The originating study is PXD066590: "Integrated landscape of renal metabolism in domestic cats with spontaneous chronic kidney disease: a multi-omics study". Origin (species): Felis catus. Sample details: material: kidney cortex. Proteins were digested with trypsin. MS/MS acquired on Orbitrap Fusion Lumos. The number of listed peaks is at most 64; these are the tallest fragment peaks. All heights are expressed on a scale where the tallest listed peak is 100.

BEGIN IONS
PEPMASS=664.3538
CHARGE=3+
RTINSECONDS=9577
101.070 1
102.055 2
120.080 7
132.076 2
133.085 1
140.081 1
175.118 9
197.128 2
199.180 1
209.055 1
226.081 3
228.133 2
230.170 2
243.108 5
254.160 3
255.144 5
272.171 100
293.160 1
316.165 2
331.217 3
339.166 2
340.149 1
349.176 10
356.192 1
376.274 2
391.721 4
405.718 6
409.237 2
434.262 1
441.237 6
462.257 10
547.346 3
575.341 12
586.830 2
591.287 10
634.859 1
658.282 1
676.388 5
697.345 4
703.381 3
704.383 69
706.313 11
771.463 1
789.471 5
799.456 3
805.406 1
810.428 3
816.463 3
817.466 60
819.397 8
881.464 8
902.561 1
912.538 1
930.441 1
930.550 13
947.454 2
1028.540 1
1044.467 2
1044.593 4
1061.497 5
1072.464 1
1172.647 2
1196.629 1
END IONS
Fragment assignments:
Imm-Q	101.070
Imm-E	102.055
Imm-F	120.080
y1	175.118
internal IN	228.133
whole tag	230.170
internal NQ	243.108
y2-H2O	254.160
y2-NH3	255.144
y2	272.171
b1	331.217
internal INQ	356.192
a2	434.262
b2	462.257
a3	547.346
b3	575.341
y5	591.287
a4	676.388
b4	704.383
y6	706.313
a5	789.471
b5-H2O	799.456
b5	817.466
y7	819.397
a6	902.561
b6-H2O	912.538
b6	930.550
y8	947.454
y9-NH3	1044.467
b7	1044.593
y9	1061.497
b8	1172.647
Assignment: [TMT6plex]-TMLELINQLDGFDPR [99%]
Modified residues: a TMT 6/10/11-plex tag on the N-terminus | Calculated mass: 1990.0397 Da | Mass error: -0.0 ppm | Explained intensity: 82% | Bond coverage: 12 of 14 | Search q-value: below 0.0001 | From protein: 26S proteasome regulatory subunit 7 (PSMC2, A0ABI7XUM1) | Species: Felis catus | Order not shown by the fragments: G11-D13